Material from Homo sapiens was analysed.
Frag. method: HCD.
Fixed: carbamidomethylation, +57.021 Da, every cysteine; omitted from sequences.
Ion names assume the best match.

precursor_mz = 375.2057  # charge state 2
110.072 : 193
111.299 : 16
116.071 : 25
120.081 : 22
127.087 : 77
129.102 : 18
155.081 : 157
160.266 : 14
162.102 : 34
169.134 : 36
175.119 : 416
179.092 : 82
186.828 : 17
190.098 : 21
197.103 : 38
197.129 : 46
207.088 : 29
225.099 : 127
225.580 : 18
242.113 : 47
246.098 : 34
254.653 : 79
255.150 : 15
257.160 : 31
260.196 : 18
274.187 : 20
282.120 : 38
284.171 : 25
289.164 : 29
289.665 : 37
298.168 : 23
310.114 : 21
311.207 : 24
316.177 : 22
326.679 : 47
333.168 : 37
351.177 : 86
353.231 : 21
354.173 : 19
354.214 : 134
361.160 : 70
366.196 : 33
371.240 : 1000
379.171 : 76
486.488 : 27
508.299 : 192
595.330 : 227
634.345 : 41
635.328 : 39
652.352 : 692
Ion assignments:
- 110.07: imm(H)
- 127.09: a2
- 155.08: b2
- 169.13: internal-PV-CO
- 175.12: y1
- 197.10: internal-SH-CO
- 197.13: internal-PV
- 207.09: internal-SH-H2O
- 225.10: internal-SH
- 242.11: b3
- 254.65: y4++
- 257.16: y2-NH3
- 274.19: y2
- 282.12: internal-GSH
- 289.16: y5-H2O++
- 298.17: y5++
- 326.68: y6++
- 351.18: a4
- 353.23: y3-H2O
- 354.21: y3-NH3
- 361.16: b4-H2O
- 371.24: y3
- 379.17: b4
- 508.30: y4
- 595.33: y5
- 634.35: y6-H2O
- 635.33: y6-NH3
- 652.35: y6
Putative IDs:
1) PGSHPVR, 99%
Monoisotopic mass: 748.3980 Da; Mass error: -1.6 ppm; From protein: Histone-lysine N-methyltransferase SMYD3 (SMYD3, Q9H7B4); Residues: 363-369; Organism: Homo sapiens; Residues whose order the peaks leave open: none